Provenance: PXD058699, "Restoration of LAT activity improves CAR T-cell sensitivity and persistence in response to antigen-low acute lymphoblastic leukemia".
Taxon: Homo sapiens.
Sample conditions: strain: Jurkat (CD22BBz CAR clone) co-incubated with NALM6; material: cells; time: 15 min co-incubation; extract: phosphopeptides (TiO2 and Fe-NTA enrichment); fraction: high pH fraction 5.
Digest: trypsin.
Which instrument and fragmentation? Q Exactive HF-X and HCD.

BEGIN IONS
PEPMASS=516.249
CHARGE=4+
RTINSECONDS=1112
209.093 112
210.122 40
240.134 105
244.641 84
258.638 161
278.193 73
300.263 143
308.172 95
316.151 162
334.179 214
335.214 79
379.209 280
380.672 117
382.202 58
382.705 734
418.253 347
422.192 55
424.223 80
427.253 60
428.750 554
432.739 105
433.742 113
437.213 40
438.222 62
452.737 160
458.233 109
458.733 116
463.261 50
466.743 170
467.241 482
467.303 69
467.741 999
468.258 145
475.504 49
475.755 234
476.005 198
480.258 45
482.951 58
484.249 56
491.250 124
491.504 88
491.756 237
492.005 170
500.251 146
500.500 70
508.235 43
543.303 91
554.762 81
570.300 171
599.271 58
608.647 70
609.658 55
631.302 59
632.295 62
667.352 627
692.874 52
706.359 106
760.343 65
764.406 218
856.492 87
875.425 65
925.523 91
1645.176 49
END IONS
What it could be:
1. HGLAHDEM[Oxidation]K[Label:2H(4)]S[Phospho]PR[Label:13C(6)]EPGYK[Label:2H(4)], fairly confident, 90%
Elemental formula: C78[13C]6H123[2H]8N26O30PS
Cleavages seen: 6 of 16
Protein: Thyroid hormone receptor-associated protein 3 (THRAP3, Q9Y2W1)
Location: 689-705
Organism: Homo sapiens
Neutral mass: 2060.967 Da
Stretches of unproven order: H1-L3, M8-S10, P11-K17
Fragment ions:
y7: 856.49
y7²⁺: 428.75
b3: 308.17
b4: 379.21
b5²⁺: 258.64
b6²⁺: 316.15
b7: 760.34
b7²⁺: 380.67
y8-H3PO4: 925.52
y8-H3PO4²⁺: 463.26
b10-H3PO4²⁺: 554.76
prec-H3PO4⁴⁺: 491.76
prec-CH4SO⁴⁺: 500.25
int LAHD: 437.21
int PR[Label:13C(6)]EPGY: 706.36
prec-H3PO4⁴⁺ iso1: 492.01
prec-CH4SO⁴⁺ iso1: 500.50